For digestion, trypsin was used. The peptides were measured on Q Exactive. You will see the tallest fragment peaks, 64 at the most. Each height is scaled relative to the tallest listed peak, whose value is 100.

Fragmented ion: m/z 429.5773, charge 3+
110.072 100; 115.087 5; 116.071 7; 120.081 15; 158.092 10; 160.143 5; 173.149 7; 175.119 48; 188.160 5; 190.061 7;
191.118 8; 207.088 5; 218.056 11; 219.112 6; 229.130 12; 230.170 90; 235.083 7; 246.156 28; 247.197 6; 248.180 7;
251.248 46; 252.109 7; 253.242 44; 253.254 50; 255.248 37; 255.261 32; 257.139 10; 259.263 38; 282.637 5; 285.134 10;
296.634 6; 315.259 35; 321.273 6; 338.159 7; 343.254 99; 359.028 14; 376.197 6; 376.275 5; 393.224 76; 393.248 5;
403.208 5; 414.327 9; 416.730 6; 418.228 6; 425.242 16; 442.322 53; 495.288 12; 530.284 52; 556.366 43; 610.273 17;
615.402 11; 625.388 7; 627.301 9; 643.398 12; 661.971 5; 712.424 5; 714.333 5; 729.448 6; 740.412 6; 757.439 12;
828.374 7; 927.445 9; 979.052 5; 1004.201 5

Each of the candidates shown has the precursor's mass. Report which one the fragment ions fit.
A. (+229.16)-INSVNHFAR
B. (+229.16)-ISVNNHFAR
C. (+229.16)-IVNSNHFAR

(+229.16)-IVNSNHFAR, candidate C.

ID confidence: very strong, 99%
Annotation: 175.119 y1 +R | 246.156 y2 +A | 393.224 y3 +F | 530.284 y4 +H | 343.254 b1 +(+229.16)-I | 442.322 b2 +V | 556.366 b3 +N | 643.398 b4 +S | 757.439 b5 +N | 158.092 y1-17 | 229.130 y2-17 | 376.197 y3-17 | 627.301 y5-17 | 714.333 y6-17 | 828.374 y7-17 | 927.445 y8-17 | 625.388 b4-18 | 740.412 b5-17 | 315.259 a1 | 414.327 a2 | 615.402 a4 | 729.448 a5 | 191.118 int. FA-28 | 219.112 int. FA | 252.109 int. NH | 257.139 int. HF-28 | 285.134 int. HF | 110.072 imm(H) | 120.081 imm(F) | 230.170 intact tag